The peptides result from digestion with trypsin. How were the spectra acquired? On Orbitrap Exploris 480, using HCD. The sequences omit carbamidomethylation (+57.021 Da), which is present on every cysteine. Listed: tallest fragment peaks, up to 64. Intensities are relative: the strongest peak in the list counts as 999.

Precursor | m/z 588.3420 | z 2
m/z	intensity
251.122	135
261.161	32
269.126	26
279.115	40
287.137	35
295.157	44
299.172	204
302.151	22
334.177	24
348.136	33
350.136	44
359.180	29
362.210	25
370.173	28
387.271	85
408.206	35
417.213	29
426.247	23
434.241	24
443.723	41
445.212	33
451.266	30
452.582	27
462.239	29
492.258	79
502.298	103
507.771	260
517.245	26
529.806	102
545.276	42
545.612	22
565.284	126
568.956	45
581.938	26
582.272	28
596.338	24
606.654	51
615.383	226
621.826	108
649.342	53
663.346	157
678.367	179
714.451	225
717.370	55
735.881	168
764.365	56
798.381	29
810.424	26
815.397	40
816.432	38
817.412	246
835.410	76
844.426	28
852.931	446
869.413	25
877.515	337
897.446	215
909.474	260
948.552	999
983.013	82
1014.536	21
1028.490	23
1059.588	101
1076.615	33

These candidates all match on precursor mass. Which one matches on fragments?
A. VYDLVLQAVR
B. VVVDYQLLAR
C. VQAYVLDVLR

C, which is VQAYVLDVLR.

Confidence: very high, 99%
Peak assignments: y8 (948.552), y7 (877.515), y5 (615.383), y6 (714.451), b3 (299.172), y4 (502.298), y9-H2O^2 (529.806), y9-NH3 (1059.588), y3 (387.271), b4-NH3 (445.212), y9 (1076.615), b4 (462.239), int. AYV (334.177), a4 (434.241)
Probably mixed in: SHPAVPQVLADFAQQR (3+), giving b5 (492.258), y5 (649.342), b7 (717.370), y6 (764.365), b8 (816.432), y7 (835.410)